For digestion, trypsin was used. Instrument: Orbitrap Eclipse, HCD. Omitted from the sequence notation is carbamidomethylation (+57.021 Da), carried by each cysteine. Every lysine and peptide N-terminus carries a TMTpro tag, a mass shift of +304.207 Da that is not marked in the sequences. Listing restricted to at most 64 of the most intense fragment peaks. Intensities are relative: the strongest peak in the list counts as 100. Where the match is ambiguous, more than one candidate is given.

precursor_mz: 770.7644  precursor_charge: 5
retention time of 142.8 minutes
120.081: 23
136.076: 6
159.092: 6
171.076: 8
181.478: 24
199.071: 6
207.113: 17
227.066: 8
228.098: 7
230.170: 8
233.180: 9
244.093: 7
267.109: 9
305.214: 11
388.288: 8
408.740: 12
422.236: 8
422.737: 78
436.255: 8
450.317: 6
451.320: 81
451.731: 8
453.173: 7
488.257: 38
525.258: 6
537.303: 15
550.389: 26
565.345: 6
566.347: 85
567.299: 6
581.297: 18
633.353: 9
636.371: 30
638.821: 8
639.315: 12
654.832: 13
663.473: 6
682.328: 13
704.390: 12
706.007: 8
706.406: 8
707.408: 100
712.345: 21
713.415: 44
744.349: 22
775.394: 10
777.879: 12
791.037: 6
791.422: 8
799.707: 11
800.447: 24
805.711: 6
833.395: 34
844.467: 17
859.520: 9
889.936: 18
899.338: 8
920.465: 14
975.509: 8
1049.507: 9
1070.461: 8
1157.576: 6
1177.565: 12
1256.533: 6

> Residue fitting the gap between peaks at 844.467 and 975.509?
Gap of 131.042 observed, consistent with residue mass 131.040 for methionine (M).

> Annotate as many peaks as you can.
451.320 [y1 +K] | 566.347 [y2 +D] | 713.415 [y3 +F] | 800.447 [y4 +S] | 436.255 [b1 +M] | 537.303 [b2 +T] | 636.371 [b3 +V] | 707.408 [b4 +A] | 844.467 [b5 +H] | 422.737 [b5(2+)] | 975.509 [b6 +M] | 488.257 [b6(2+)] | 581.297 [b7(2+) +W] | 654.832 [b8(2+) +F] | 712.345 [b9(2+) +D] | 833.395 [b11(2+) +NQ] | 889.936 [b12(2+) +I] | 639.315 [b13(3+) +H] | 682.328 [b14(3+) +E] | 706.007 [b15(3+) +A] | 744.349 [b16(3+) +D] | 1049.507 [b15-H2O(2+)] | 244.093 [int DQ] | 267.109 [int HE] | 453.173 [int HEAD] | 120.081 [imm(F)] | 159.092 [imm(W)] | 305.214 [cleaved tag]

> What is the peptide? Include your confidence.
MTVAHMWFDNQIHEADTTEDQSGTSFDK - 99%

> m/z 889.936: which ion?
Ion b12(2+) is the peak at m/z 889.936: the first 12 residues (MTVAHMWFDNQI), charge 2+.

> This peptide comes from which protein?
Sodium/potassium-transporting ATPase subunit alpha-3 (ATP1A3, P13637, Homo sapiens), residues 376 to 403 (not unique: other genes encoding it, 1).